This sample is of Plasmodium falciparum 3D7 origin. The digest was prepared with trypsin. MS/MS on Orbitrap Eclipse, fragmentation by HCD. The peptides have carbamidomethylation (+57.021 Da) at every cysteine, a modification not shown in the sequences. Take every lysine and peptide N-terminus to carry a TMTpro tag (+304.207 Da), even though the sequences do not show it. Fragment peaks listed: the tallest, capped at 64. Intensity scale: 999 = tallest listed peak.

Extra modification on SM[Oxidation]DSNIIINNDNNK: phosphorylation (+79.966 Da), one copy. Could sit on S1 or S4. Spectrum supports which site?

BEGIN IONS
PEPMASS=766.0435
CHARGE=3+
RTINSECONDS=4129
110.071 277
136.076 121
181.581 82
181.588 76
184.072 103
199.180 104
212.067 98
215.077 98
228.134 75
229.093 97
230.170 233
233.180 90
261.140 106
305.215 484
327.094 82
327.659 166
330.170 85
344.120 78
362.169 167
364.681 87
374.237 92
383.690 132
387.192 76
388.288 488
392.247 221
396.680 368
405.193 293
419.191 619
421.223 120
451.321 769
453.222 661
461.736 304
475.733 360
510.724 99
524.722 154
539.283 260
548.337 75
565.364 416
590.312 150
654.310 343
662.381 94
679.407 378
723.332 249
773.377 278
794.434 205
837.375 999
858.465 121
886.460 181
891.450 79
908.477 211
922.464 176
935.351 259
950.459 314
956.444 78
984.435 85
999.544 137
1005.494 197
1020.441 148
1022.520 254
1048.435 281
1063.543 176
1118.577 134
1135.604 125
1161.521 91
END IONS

Ion(s) b1 at 392.247, b2 at 539.283 and b3 at 654.310: match for S4, no match for S1. It is on S4, making the peptide SM[Oxidation]DS[Phospho]NIIINNDNNK.

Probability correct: 0.99
Explained peaks:
228.13 int. NI
229.09 int. NN
305.22 intact tag
344.12 int. NND
392.25 b1
451.32 y1
539.28 b2
548.34 y2-NH3
565.36 y2
590.31 b3-CH4SO
654.31 b3
662.38 y3-NH3
679.41 y3
723.33 b4-H3PO4
794.43 y4
837.38 b5-H3PO4
891.45 y5-NH3
908.48 y5
935.35 b5
950.46 b6-H3PO4
984.44 b6-CH4SO
1005.49 y6-NH3
1020.44 a6
1022.52 y6
1048.44 b6
1063.54 b7-H3PO4
1118.58 y7-NH3
1135.60 y7
1161.52 b7